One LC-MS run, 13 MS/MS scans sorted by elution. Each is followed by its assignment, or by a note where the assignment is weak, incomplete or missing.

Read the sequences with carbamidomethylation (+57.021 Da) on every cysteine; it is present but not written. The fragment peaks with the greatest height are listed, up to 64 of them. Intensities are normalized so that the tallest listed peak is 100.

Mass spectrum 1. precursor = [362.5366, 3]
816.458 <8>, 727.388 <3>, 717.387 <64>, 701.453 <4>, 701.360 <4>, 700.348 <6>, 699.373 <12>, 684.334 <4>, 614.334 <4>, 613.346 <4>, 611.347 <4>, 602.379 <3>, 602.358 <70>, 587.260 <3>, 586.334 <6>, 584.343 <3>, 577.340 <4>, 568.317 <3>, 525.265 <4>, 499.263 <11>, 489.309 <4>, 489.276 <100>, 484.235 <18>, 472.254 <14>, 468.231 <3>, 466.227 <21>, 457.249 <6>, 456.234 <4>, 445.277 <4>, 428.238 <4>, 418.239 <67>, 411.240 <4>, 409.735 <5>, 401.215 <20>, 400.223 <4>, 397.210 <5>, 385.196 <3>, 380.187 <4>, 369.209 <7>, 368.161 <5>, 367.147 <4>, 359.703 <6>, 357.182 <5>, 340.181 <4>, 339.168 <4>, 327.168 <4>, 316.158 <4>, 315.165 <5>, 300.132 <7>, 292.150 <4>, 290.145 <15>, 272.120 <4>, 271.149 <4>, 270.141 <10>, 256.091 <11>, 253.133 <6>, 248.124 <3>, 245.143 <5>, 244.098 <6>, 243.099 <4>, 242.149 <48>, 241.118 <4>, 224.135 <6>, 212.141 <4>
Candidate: ST(-18.01)VVDIAKDR - low; alternatively S(-18.01)TVVDIAKDR - very low
These differ only in where the modification sits.
Fragment assignments, assuming the first:
y4 489.276
y5 602.358
y3 418.239
y6 717.387
a3 242.149
b5-H2O 466.227
y3-NH3 401.215
b5 484.235
y2 290.145
y4-NH3 472.254
y6-H2O 699.373
b3 270.141
y7 816.458
b4 369.209
internal-T(-18.01)VVD 397.210
internal-AKD 315.165
y4^2+ 245.143
y3-H2O 400.223
y5-H2O 584.343

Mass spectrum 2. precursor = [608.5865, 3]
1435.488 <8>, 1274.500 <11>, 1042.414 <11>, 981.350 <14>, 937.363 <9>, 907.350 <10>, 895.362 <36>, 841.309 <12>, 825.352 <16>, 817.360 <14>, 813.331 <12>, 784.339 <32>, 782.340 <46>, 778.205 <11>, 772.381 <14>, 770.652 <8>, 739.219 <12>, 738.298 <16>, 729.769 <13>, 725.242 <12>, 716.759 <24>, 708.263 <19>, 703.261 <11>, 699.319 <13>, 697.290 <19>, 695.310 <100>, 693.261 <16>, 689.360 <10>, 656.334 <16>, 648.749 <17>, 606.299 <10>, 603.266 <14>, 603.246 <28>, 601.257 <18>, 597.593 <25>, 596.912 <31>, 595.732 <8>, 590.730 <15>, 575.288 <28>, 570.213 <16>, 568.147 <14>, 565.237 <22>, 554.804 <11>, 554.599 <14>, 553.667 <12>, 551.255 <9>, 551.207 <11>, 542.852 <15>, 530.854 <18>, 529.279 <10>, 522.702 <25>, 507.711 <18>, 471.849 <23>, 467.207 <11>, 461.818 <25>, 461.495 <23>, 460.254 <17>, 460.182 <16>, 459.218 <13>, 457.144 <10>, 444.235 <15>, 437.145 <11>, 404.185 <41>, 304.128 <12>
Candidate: SSDM(+15.99)KEGGSFSSGFGN(+0.98)GR - low
Fragment assignments:
y7 695.310
y8 782.340
y4 404.185
b9 895.362
b5 565.237
y16^2+ 825.352
b10 1042.414
y5 551.255

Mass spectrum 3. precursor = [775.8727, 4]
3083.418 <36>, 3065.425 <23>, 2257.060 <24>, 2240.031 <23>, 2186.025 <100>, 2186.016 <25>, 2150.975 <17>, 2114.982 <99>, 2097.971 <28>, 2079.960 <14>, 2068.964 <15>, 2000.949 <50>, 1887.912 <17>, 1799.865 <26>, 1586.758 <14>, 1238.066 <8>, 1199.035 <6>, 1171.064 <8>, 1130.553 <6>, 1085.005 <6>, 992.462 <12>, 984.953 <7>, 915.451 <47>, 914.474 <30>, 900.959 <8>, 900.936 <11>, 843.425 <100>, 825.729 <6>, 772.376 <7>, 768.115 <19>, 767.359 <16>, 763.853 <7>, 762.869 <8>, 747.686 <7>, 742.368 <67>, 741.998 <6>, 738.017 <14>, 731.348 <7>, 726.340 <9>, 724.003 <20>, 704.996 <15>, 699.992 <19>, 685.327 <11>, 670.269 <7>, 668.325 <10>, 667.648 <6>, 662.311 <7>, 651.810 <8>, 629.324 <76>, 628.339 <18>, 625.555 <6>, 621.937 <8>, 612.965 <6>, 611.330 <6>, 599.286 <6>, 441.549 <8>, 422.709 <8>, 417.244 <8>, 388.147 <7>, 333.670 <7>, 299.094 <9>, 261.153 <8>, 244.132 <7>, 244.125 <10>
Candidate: TTAQIHTNYRDGLDVNSNNAATNPN(+0.98)GVNK - fairly high
Fragment assignments:
b15^2+ 843.425
b20 2186.025
b19 2114.982
y6 629.324
b18 2000.949
y9 915.451
b19-NH3 2097.971
b16 1799.865
b21 2257.060
b21-NH3 2240.031
b14 1586.758
b18-NH3^2+ 992.462
y7-NH3 726.340
y8^2+ 422.709
y2 261.153
y4 417.244
y2-NH3 244.132
b20-NH3^2+ 1085.005
b18^3+ 667.648
y12-NH3^2+ 599.286

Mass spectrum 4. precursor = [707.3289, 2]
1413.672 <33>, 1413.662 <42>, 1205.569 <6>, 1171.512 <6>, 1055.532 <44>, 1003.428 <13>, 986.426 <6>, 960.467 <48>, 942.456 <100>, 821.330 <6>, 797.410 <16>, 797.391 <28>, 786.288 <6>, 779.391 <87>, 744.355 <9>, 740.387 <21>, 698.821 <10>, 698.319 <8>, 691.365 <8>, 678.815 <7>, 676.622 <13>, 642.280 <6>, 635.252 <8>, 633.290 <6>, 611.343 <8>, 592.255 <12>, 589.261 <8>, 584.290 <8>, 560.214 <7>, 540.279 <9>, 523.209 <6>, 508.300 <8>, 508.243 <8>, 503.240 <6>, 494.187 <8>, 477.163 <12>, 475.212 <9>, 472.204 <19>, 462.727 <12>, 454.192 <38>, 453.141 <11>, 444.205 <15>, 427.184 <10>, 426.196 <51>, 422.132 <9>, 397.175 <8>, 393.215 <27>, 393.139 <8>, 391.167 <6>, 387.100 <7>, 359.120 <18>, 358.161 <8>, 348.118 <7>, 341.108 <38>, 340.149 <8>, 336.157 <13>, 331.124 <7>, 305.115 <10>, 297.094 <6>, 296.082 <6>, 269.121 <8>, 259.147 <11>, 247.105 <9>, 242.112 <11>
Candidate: no confident match

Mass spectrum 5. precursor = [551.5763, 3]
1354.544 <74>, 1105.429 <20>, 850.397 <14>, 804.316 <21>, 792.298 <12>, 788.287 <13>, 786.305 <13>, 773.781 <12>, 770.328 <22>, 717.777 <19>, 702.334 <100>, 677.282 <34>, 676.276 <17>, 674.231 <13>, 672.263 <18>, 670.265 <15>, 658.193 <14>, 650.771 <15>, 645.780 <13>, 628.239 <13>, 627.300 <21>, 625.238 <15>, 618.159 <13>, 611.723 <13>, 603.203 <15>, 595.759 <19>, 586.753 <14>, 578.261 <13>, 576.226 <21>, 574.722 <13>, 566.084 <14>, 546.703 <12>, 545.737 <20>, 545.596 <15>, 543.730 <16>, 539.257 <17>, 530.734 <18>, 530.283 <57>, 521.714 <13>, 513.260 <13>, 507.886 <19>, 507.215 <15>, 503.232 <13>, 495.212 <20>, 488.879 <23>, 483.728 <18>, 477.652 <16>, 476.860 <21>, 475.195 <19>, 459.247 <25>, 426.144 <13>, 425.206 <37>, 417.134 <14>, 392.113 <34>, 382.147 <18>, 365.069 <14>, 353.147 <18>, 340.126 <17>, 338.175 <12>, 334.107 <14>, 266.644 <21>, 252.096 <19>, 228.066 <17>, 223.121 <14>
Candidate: IGQ(+0.98)M(+15.99)ENNFGDAHFR - medium; alternatively IGQM(+15.99)ENN(+0.98)FGDAHFR - very low; alternatively IGQM(+15.99)EN(+0.98)NFGDAHFR - very low
These differ only in where the modification sits.
Fragment assignments, assuming the first:
y6 702.334
y4 530.283
y7^2+ 425.206
y11^2+ 677.282
y3 459.247
y13^2+ 770.328
b7 804.316
b5 576.226
y5-H2O 627.300
b10-H2O 1105.429
b6-H2O 672.263
y9-NH3^2+ 530.734
y9^2+ 539.257
internal-GQ(+0.98)M(+15.99) 334.107
b7-H2O 786.305
y4-NH3 513.260

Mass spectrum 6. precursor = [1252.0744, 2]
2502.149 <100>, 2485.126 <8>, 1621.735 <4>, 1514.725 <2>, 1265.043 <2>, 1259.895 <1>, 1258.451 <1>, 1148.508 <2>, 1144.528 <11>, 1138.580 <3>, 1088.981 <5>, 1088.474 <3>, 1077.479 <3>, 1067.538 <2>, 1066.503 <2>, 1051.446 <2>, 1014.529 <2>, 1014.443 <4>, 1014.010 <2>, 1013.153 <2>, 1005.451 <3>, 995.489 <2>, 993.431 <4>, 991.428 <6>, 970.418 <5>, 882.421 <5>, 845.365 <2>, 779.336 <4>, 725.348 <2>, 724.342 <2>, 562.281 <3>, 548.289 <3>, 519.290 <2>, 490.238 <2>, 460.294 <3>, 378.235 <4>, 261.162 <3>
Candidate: TNIFADDN(+0.98)VSSSNAALGTYASNNR - low; alternatively TNIFADDNVSSSN(+0.98)AALGTYASNNR - very low; alternatively TN(+0.98)IFADDNVSSSNAALGTYASNNR - very low
These differ only in where the modification sits.
Fragment assignments, assuming the first:
y22^2+ 1144.528
b9 991.428
y8 882.421
y19-NH3^2+ 970.418
y20^2+ 1014.443
b16 1621.735
y20-H2O^2+ 1005.451
y9 995.489
y6 724.342
y4 490.238

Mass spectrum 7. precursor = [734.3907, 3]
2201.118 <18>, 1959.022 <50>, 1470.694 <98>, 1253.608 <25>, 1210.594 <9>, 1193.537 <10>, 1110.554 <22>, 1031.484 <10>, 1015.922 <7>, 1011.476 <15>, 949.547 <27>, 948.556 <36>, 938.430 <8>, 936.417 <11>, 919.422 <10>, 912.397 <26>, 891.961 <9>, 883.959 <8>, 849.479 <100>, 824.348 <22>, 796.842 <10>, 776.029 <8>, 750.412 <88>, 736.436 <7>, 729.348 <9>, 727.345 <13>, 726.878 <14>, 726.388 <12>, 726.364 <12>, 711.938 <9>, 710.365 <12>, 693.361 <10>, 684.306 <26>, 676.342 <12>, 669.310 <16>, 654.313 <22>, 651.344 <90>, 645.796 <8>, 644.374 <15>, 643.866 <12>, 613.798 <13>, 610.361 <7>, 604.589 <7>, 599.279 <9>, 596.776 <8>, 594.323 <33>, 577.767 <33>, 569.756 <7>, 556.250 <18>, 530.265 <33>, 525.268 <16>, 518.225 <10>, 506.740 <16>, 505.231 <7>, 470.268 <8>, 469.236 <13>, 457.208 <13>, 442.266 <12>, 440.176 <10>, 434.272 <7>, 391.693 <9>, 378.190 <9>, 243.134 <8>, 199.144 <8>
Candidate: LQ(+0.98)PESQNLNEVVVVGYGVQK - medium
Fragment assignments:
y8 849.479
y6 651.344
y7 750.412
y18 1959.022
y9 948.556
y5 594.323
b11 1253.608
b5 556.250
b4 469.236
b2 243.134

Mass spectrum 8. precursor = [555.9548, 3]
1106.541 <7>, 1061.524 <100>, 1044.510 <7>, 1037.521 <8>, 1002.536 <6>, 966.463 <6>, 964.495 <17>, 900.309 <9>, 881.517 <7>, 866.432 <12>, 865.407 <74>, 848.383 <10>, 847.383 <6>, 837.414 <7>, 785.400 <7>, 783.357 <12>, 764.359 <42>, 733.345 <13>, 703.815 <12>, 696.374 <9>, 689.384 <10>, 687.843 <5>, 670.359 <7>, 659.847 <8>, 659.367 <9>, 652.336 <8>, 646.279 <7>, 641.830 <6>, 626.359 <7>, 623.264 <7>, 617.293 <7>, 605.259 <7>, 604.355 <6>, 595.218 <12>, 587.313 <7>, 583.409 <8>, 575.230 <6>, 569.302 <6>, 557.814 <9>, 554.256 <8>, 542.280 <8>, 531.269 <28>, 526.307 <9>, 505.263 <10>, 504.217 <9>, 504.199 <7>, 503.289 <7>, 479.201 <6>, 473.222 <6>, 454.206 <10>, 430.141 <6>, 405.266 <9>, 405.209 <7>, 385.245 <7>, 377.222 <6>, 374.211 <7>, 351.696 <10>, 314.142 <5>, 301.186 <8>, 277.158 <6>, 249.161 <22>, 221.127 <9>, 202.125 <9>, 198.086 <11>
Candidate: LYAGLSPVTFT(-18.01)SADNK - very low; alternatively LYAGLSPVTFTS(-18.01)ADNK - very low; alternatively LYAGLSPVTFTSAD(-18.01)NK - very low
These differ only in where the modification sits.
Fragment assignments, assuming the first:
y10 1061.524
y8 865.407
y7 764.359
y10^2+ 531.269
a2 249.161
y8-NH3 848.383
y13^2+ 659.847
b4 405.209
b6-H2O 587.313
y6 617.293
y10-NH3 1044.510
b2 277.158
a4 377.222
y8-H2O 847.383

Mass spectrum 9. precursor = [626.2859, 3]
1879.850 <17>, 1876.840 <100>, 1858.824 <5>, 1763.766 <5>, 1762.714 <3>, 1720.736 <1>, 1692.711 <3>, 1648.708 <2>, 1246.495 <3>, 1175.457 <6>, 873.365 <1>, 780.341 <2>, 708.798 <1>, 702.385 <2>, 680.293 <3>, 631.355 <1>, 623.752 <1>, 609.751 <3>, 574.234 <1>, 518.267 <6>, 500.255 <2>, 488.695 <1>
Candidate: LADTYLMEAEALGGTGAR with a calcium ion in place of two protons (+37.947 Da); the site is not settled - low
Fragment assignments:
precursor 1876.840
y6 518.267
b10 1175.457
y17 1763.766
b11 1246.495
y16 1692.711
y8 702.385
y6-H2O 500.255
y15-H2O^2+ 780.341
y17-H2O^2+ 873.365
y7 631.355

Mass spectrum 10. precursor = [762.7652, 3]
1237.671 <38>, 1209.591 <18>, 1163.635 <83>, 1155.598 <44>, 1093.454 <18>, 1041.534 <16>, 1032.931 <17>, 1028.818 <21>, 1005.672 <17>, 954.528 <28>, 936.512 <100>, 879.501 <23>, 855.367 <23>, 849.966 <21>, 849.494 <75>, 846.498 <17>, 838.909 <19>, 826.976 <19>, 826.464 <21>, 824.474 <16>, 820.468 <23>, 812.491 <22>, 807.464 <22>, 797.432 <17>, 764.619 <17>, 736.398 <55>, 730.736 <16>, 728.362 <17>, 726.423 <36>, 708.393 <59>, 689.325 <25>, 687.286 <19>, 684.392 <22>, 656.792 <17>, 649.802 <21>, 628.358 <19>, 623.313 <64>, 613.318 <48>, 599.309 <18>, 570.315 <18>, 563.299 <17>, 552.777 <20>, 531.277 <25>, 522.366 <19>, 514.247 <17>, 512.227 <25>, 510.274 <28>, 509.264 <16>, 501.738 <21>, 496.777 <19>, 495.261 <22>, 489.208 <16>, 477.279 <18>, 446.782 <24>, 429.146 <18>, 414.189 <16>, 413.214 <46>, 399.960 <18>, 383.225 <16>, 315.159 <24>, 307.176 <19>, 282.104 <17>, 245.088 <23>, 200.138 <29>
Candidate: IITNSPVVQGINISLLNTNFK isolated at M+1 - low; alternatively IITNSPVVQ(+0.98)GINISLLNTNFK - very low; alternatively IITN(+0.98)SPVVQGINISLLNTNFK - very low
Fragment assignments, assuming the first:
y8 936.512
y10 1163.635
y7 849.494
y5 623.313
b7-NH3 708.393
y6 736.398
internal-QGIN 413.214
b8-NH3 807.464
internal-SPVV 383.225
y4 509.264
b8 824.474

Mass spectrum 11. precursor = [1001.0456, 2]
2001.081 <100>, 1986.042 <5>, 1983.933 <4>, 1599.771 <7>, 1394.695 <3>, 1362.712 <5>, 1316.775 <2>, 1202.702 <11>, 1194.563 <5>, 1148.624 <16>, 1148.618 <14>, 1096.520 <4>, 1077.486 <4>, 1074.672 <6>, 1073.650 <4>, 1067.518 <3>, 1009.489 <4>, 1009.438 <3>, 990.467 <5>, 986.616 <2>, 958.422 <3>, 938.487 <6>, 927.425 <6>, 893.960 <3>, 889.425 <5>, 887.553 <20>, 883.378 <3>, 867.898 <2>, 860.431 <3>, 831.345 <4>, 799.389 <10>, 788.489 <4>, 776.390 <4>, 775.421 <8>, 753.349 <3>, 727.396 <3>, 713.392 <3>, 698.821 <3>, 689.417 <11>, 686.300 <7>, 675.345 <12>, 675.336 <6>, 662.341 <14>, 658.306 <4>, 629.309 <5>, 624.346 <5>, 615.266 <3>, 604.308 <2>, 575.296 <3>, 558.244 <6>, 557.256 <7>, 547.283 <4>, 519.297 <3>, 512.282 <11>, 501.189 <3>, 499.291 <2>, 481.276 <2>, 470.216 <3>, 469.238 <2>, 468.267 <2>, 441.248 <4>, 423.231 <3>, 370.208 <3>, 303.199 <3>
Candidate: LAGDAQ(+0.98)ELESVVVTTALGVK - fairly high
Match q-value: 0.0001
Fragment assignments:
precursor 2001.081
y9 887.553
y7 689.417
y12 1202.702
b8 799.389
b7 686.300
b6 557.256
y11 1073.650
a7 658.306
y8 788.489
b11-H2O 1096.520
y3 303.199
y10 986.616

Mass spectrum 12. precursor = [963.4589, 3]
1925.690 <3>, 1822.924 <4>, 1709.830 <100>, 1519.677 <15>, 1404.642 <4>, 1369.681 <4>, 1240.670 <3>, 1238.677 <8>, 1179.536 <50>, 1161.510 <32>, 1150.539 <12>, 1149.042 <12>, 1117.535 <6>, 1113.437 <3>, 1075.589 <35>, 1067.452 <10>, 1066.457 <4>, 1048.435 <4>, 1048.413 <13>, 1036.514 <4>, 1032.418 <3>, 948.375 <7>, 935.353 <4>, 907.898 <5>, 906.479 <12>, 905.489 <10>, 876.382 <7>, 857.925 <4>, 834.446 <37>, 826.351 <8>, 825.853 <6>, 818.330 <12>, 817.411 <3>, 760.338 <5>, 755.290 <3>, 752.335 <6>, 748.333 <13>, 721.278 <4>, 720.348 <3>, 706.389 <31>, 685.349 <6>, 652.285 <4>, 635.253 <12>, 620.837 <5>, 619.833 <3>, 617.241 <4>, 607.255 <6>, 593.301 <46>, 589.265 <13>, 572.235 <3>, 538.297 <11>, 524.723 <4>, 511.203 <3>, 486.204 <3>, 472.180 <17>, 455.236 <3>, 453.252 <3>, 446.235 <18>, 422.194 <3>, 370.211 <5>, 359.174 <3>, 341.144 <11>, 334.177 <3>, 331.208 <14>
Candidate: LMNTENN(+0.98)FTLPGADMYLGAQLFDGVR - low; alternatively LMNTEN(+0.98)NFTLPGADMYLGAQLFDGVR - low
These differ only in where the modification sits.
Fragment assignments, assuming the first:
y16 1709.830
b10 1179.536
y5 593.301
y7 834.446
y10 1075.589
b10-H2O 1161.510
y6 706.389
y4 446.235
b14 1519.677
y3 331.208
b5 589.265
b7 818.330
internal-PGADMY 635.253
y21^2+ 1150.539
internal-PGAD 341.144
y10^2+ 538.297
y8 905.489
b8-NH3 948.375
y12^2+ 685.349
internal-LGAQ 370.211
b9-H2O 1048.435
b13 1404.642
y17 1822.924
y12 1369.681
b9 1066.457
b3 359.174
b5-NH3 572.235
y11^2+ 619.833
y7-NH3 817.411
y8^2+ 453.252
internal-YLG 334.177

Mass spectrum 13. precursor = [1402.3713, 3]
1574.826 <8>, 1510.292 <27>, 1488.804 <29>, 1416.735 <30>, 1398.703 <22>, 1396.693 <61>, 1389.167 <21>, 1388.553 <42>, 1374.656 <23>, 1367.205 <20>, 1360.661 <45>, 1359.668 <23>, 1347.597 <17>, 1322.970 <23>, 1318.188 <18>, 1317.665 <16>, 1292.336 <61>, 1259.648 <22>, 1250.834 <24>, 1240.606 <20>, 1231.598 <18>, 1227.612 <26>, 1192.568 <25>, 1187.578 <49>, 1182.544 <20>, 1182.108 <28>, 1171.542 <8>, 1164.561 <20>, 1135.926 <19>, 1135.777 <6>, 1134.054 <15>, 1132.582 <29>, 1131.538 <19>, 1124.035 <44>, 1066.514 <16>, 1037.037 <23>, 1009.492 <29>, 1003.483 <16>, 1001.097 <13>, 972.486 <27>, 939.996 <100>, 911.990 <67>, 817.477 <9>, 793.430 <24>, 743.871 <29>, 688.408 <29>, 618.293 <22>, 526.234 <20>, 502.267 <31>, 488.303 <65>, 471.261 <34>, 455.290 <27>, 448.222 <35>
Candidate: GFTTLNNNDPLWVVDGVVVDNGGIGYLN(+0.98)QSDIESIEVLK - low; alternatively GFTTLNNNDPLWVVDGVVVDN(+0.98)GGIGYLNQSDIESIEVLK - very low; alternatively GFTTLNNNDPLWVVDGVVVDNGGIGYLNQ(+0.98)SDIESIEVLK - very low
These differ only in where the modification sits.
Fragment assignments, assuming the first:
y17^2+ 939.996
y4 488.303
precursor-NH3^3+ 1396.693
b11 1187.578
b5-H2O 502.267
y27^2+ 1416.735
y21^2+ 1132.582
y13 1488.804
y22^2+ 1182.108
internal-IEVL 455.290
y26^2+ 1367.205
y25^2+ 1317.665
y7 817.477

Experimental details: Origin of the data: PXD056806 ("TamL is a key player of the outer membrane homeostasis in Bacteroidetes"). Taxon: Flavobacterium johnsoniae. The peptides result from digestion with trypsin. The experiment used timsTOF Pro as its mass spectrometer.